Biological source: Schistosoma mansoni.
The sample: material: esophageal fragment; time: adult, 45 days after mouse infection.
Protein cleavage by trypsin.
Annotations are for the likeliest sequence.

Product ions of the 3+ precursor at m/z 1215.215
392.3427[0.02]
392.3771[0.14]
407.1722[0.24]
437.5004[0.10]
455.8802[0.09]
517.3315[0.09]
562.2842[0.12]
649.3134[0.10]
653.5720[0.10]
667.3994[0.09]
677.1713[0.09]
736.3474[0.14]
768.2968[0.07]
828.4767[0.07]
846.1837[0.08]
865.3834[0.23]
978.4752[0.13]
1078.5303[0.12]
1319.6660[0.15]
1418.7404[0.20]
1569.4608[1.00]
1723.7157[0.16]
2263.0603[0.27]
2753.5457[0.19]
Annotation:
562.2842,y5
649.3134,y6 +S
736.3474,y7 +S
865.3834,y8 +E
978.4752,y9 +L
1319.6660,y12 +IEV
1418.7404,y13 +V
407.1722,b3 +GYW
Possible sequences:
* GYWVC(cam)SVDFQENPDADENVVIEVLESSSAQEK, probability 0.90
Elemental formula: C157H235N39O59S
Calculated monoisotopic mass: 3642.6308 Da
Intensity explained: 33%
Cleavages seen: 8 of 31
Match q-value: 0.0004
Protein match: Dihydropteridine reductase (G4VCD7)
Species: Schistosoma mansoni
Neutral mass: 3642.623 Da
Residues whose order the peaks leave open: G1-W3, V4-V19, I21-V23, S28-K32